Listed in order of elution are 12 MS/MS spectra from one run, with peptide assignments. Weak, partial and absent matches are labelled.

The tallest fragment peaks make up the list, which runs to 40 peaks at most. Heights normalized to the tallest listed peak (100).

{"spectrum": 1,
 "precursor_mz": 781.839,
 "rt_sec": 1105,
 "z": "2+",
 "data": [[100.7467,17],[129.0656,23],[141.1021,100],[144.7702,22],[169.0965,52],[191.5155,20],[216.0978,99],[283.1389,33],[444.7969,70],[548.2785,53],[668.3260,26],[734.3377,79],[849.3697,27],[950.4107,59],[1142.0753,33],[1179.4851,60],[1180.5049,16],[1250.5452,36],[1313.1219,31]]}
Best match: TNPANDTDADQTGSR
Confidence: 0.99
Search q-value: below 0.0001 | Measured neutral mass: 1561.663 Da
Ion assignments: 548.2785: y5; 734.3377: y7; 849.3697: y8; 950.4107: y9; 1179.4851: y11; 216.0978: b2; 141.1021: internal PA-CO; 169.0965: internal PA; 283.1389: internal NPA

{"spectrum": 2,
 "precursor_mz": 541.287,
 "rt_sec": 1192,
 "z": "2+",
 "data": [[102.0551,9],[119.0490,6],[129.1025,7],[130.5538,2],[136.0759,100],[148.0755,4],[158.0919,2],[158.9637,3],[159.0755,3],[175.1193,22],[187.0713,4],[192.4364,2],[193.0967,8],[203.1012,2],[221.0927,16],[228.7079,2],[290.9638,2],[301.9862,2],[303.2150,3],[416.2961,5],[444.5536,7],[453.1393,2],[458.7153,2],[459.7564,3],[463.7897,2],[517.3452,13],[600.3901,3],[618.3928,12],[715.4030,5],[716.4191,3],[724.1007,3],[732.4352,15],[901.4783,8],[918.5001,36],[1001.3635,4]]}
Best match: YGENTTLKR
Confidence: 0.99
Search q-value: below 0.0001 | Measured neutral mass: 1080.559 Da
Ion assignments: 175.1193: y1; 303.2150: y2; 416.2961: y3; 517.3452: y4; 618.3928: y5; 732.4352: y6; 918.5001: y8; 459.7564: y8++; 221.0927: b2; 158.0919: y1-NH3; 600.3901: y5-H2O; 715.4030: y6-NH3; 901.4783: y8-NH3; 193.0967: a2; 159.0755: internal GE-CO; 187.0713: internal GE; 203.1012: internal TT; 102.0551: imm E; 136.0759: imm Y

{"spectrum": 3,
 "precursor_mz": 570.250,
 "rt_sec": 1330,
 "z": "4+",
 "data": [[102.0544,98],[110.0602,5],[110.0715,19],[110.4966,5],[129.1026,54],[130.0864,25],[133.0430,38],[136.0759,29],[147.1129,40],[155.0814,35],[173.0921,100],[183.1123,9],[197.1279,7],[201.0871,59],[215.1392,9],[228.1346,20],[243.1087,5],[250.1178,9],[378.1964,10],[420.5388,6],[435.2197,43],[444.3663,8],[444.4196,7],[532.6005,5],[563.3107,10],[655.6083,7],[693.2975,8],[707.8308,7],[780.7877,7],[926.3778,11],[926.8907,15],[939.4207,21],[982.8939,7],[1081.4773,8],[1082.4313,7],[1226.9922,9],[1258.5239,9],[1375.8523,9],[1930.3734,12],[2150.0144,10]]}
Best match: AELNYSRDETC(cam)SEC(cam)KGSGSK
Confidence: 0.90
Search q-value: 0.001 | Source protein: Chaperone protein DnaJ (dnaJ, A0A0B7GUY6) | Measured neutral mass: 2276.971 Da
Ion assignments: 147.1129: y1; 378.1964: y4; 435.2197: y5; 563.3107: y6; 939.4207: y9; 655.6083: y17+++; 693.2975: y18+++; 201.0871: b2; 129.1026: y1-H2O; 130.0864: y1-NH3; 1082.4313: y10-NH3; 173.0921: a2; 228.1346: internal LN; 102.0544: imm E; 133.0430: imm C(cam); 136.0759: imm Y

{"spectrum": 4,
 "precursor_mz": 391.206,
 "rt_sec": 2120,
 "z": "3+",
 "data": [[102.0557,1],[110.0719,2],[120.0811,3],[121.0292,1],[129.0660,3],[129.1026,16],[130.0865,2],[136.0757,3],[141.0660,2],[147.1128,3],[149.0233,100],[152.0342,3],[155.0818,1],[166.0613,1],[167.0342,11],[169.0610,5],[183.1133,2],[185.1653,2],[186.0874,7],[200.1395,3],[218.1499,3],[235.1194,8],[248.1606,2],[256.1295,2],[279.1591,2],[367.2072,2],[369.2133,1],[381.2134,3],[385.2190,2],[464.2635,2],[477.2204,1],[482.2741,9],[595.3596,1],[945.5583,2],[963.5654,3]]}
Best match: KASFDELYAK
Confidence: 0.90
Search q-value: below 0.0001 | Source protein: Imidazolonepropionase (hutI, A0A0B7H2H9) | Measured neutral mass: 1170.596 Da
Ion assignments: 147.1128: y1; 218.1499: y2; 381.2134: y3; 200.1395: b2; 129.1026: y1-H2O; 130.0865: y1-NH3; 183.1133: b2-NH3; 102.0557: imm E; 120.0811: imm F; 136.0757: imm Y
Likely interfering peptide: GQVLAKPGTILPHTK, charge 4, m/z 390.74; its peaks: 186.0874: b2; 248.1606: y2; 385.2190: y3; 482.2741: y4; 595.3596: y5; 963.5654: y9

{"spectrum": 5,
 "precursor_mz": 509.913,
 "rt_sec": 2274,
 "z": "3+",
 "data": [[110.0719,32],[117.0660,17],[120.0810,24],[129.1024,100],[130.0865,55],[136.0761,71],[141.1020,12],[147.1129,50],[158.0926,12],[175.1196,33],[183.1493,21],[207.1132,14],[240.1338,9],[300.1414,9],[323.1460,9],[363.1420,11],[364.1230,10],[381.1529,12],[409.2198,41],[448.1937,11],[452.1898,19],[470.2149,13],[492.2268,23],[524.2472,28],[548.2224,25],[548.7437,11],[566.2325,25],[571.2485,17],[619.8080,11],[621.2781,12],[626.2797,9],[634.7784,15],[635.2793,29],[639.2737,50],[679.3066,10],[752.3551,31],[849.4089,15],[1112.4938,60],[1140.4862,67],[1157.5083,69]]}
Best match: ENHANIPLDDYAR
Confidence: 0.99
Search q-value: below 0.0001 | Source protein: mannose-6-phosphate isomerase (manA, A0AAE6M811) | Measured neutral mass: 1526.717 Da
Ion assignments: 175.1196: y1; 409.2198: y3; 524.2472: y4; 639.2737: y5; 752.3551: y6; 849.4089: y7; 381.1529: b3; 452.1898: b4; 566.2325: b5; 158.0926: y1-NH3; 363.1420: b3-H2O; 364.1230: b3-NH3; 548.2224: b5-H2O; 323.1460: internal NHA; 110.0719: imm H; 136.0761: imm Y

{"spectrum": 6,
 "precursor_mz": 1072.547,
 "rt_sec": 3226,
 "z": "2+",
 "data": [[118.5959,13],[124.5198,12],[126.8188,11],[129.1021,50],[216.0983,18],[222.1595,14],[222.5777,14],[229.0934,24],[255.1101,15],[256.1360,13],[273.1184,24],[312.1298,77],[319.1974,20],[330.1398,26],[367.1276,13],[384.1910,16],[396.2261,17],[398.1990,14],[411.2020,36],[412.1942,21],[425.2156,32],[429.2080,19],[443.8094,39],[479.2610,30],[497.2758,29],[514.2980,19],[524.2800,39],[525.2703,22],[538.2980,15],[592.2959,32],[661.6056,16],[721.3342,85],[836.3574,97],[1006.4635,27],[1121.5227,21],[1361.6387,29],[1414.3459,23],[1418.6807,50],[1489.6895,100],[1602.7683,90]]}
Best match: VGGNTILAGGALNAVDEGSETAK
Confidence: 0.90
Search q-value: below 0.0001 | Source protein: Urocanate reductase (FUT82_04145, A0A0B7GRK1) | Measured neutral mass: 2143.079 Da
Ion assignments: 319.1974: y3; 592.2959: y6; 721.3342: y7; 836.3574: y8; 1006.4635: y10; 1361.6387: y14; 1418.6807: y15; 1489.6895: y16; 1602.7683: y17; 429.2080: b5; 411.2020: b5-H2O; 524.2800: b6-H2O; 525.2703: b6-NH3; 129.1021: a2; 216.0983: internal NT; 229.0934: internal GGN; 255.1101: internal GNT-H2O; 273.1184: internal GNT; 330.1398: internal GGNT

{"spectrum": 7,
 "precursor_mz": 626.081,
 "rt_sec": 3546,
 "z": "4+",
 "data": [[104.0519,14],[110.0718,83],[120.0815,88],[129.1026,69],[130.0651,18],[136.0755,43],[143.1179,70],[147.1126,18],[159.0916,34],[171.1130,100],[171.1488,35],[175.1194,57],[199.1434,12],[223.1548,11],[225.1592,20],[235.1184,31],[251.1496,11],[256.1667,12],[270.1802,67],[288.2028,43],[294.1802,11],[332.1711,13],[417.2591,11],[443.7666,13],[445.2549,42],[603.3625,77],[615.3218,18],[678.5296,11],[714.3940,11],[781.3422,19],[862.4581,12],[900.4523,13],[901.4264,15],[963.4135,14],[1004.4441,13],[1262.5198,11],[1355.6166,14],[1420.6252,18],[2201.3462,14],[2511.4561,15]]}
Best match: VAVVGLVPPHIPM(ox)WEASSPSHFK
Confidence: 0.60
Measured neutral mass: 2500.295 Da
Ion assignments: 147.1126: y1; 294.1802: y2; 615.3218: y5; 171.1130: b2; 270.1802: b3; 129.1026: y1-H2O; 143.1179: a2; 171.1488: internal VV-CO; 199.1434: internal VV; 223.1548: internal HI-CO; 235.1184: internal PH; 251.1496: internal HI; 256.1667: internal VVG; 332.1711: internal PPH; 445.2549: internal PPHI; 104.0519: imm M; 110.0718: imm H; 120.0815: imm F; 159.0916: imm W

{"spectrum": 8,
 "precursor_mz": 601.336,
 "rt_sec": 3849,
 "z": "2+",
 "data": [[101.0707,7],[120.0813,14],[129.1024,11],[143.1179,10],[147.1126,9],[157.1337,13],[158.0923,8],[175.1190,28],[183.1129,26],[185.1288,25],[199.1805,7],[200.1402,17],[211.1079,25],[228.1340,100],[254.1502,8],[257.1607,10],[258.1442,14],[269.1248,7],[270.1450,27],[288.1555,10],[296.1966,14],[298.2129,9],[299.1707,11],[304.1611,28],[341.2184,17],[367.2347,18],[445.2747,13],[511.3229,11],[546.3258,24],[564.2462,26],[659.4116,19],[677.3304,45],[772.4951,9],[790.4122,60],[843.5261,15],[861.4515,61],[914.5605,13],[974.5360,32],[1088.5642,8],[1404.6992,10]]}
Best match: LNLALLMEER
Confidence: 0.99
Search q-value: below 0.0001 | Measured neutral mass: 1200.657 Da
Ion assignments: 175.1190: y1; 304.1611: y2; 564.2462: y4; 677.3304: y5; 790.4122: y6; 861.4515: y7; 974.5360: y8; 228.1340: b2; 341.2184: b3; 158.0923: y1-NH3; 211.1079: b2-NH3; 200.1402: a2; 157.1337: internal LA-CO; 185.1288: internal LA; 298.2129: internal LAL; 299.1707: internal NLA
Likely interfering peptide: SSIAALLTGLQK, charge 2, m/z 601.36; its peaks: 147.1126: y1; 288.1555: b3; 445.2747: y4; 546.3258: y5; 659.4116: y6; 772.4951: y7; 843.5261: y8

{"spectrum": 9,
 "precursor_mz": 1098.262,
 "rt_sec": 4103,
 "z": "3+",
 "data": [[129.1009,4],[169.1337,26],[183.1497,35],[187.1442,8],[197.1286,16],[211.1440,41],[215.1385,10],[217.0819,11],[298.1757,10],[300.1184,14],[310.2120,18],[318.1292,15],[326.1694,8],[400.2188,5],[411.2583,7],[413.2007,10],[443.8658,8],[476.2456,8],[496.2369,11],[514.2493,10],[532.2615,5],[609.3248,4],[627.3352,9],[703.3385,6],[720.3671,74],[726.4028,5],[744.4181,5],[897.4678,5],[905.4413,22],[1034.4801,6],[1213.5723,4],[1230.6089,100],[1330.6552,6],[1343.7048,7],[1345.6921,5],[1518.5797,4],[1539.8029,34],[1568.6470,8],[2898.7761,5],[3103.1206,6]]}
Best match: SETITLVIDNKEPVLTPIVPVEGQPFSNQK
Confidence: 0.90
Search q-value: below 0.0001 | Source protein: Ig-like domain-containing protein (FUT82_04270, A0AAE6IS66) | Measured neutral mass: 3291.764 Da
Ion assignments: 476.2456: y4; 720.3671: y6; 905.4413: y8; 1034.4801: y9; 1230.6089: y11; 217.0819: b2; 318.1292: b3; 532.2615: b5; 744.4181: b7; 1343.7048: b12; 129.1009: y1-H2O; 703.3385: y6-NH3; 1213.5723: y11-NH3; 300.1184: b3-H2O; 413.2007: b4-H2O; 514.2493: b5-H2O; 627.3352: b6-H2O; 726.4028: b7-H2O; 169.1337: internal PV-CO; 183.1497: internal PI-CO; 187.1442: internal TI-CO; 197.1286: internal PV; 211.1440: internal PI; 215.1385: internal TI; 310.2120: internal PVL; 326.1694: internal EPV; 411.2583: internal PVLT

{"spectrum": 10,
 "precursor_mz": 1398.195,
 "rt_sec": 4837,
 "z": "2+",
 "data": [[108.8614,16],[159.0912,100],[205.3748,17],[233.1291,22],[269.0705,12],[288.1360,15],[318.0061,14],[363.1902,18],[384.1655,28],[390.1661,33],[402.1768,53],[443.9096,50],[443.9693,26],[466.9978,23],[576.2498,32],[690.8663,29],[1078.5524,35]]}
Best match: WTNIEPYEWQGTLVSSDLSILTDK
Confidence: 0.60
Measured neutral mass: 2794.375 Da
Ion assignments: 363.1902: y3; 1078.5524: y10; 288.1360: b2; 402.1768: b3; 384.1655: b3-H2O; 390.1661: internal EPY; 159.0912: imm W

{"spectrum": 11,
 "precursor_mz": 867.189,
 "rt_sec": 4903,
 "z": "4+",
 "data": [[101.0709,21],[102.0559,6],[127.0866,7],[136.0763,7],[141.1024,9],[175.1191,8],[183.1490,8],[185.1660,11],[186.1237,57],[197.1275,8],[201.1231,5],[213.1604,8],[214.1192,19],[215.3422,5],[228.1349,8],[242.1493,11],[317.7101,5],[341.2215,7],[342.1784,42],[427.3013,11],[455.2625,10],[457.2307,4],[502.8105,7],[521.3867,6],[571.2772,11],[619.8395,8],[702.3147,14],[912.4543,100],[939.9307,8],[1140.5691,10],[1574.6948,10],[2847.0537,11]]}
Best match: NVQLVIEGEDTELDKSVVEDLLDPIMHC(cam)VR
Confidence: 0.90
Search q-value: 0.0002 | Source protein: Chemotaxis protein CheA (cheA, A0A0B7GWL2) | Measured neutral mass: 3464.727 Da
Ion assignments: 175.1191: y1; 571.2772: y4; 702.3147: y5; 912.4543: y7; 1140.5691: y9; 214.1192: b2; 342.1784: b3; 455.2625: b4; 186.1237: a2; 185.1660: internal LV-CO; 213.1604: internal LV; 228.1349: internal VQ; 242.1493: internal QL; 341.2215: internal VQL; 457.2307: internal VEDL; 101.0709: imm Q; 102.0559: imm E

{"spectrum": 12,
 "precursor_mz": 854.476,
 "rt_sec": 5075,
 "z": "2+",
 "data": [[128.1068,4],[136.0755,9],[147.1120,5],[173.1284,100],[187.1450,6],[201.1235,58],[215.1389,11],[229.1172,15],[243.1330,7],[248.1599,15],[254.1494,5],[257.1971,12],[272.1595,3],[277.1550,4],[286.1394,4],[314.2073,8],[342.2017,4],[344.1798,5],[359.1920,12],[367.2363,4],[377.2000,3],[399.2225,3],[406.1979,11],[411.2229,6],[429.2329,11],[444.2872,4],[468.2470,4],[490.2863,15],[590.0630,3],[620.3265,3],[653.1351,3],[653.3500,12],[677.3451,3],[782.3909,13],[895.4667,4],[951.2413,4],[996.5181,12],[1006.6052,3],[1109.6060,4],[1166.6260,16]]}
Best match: SILDLGLTLEYLETK
Confidence: 0.99
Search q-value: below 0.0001 | Source protein: Pseudouridine-5'-phosphate glycosidase (yeiN, A0A0B7GQT0) | Measured neutral mass: 1706.937 Da
Ion assignments: 147.1120: y1; 248.1599: y2; 377.2000: y3; 490.2863: y4; 653.3500: y5; 782.3909: y6; 895.4667: y7; 996.5181: y8; 1109.6060: y9; 1166.6260: y10; 201.1235: b2; 314.2073: b3; 429.2329: b4; 359.1920: y3-H2O; 411.2229: b4-H2O; 173.1284: a2; 187.1450: internal LT-CO; 215.1389: internal LT; 229.1172: internal LD; 243.1330: internal LE; 254.1494: internal GLT-H2O; 272.1595: internal GLT; 277.1550: internal YL; 286.1394: internal DLG; 342.2017: internal ILD; 344.1798: internal TLE; 399.2225: internal LDLG; 406.1979: internal LEY; 136.0755: imm Y

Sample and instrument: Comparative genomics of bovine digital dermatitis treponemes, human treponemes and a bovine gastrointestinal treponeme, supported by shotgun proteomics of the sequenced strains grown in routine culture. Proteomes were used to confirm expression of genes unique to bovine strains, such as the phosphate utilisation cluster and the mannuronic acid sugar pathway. The sample: material: cell pellet. The protease used was trypsin. The instrument was Q Exactive.